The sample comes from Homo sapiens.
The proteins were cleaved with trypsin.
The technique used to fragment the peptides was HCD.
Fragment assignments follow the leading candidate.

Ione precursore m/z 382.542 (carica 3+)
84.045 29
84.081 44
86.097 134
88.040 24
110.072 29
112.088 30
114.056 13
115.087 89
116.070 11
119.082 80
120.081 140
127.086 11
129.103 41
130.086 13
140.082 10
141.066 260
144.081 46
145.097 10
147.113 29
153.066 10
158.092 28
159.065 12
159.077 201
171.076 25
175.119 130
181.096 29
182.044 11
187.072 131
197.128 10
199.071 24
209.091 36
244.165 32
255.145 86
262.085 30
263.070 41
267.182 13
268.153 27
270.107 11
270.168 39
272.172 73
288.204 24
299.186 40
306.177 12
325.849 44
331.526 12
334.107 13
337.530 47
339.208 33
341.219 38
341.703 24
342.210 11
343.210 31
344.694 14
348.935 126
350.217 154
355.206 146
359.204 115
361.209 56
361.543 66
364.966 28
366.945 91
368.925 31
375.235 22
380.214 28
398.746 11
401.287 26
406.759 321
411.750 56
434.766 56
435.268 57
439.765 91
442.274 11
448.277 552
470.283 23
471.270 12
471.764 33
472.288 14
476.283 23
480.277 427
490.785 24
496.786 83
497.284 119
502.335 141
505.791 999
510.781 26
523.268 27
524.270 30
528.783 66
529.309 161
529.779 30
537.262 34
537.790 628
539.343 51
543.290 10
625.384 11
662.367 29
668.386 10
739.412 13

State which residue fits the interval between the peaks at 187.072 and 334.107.
Peak-to-peak difference 147.035; matches methionine (M) with oxidation, residue mass 147.035.

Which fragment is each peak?
y9-CH4SO 2+ (505.791), y9 2+ (537.790), y8-CH4SO 2+ (448.277), y8 2+ (480.277), y7 2+ (406.759), a2 (159.077), y5 (529.309), y6 2+ (350.217), imm(L/I) (86.097), b2 (187.072), y1 (175.119), y3 (359.204), y2-NH3 (255.145), y2 (272.172), y9-H2O 2+ (528.783), parent-CH4SO 3+ M+1 (361.543), parent-CH4SO 3+ (361.209), y8-NH3 2+ (471.764), imm(R-NH3) (112.088), y1-NH3 (158.092), imm(D) (88.040), y6-NH3 2+ (341.703), y4 (472.288), b3 (334.107), y8-H2O 2+ (471.270), b3-CH4SO (270.107)

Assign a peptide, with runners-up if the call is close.
ADM[Oxidation]LR[Methyl]GLSPR, very strong, 99%

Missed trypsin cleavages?
None.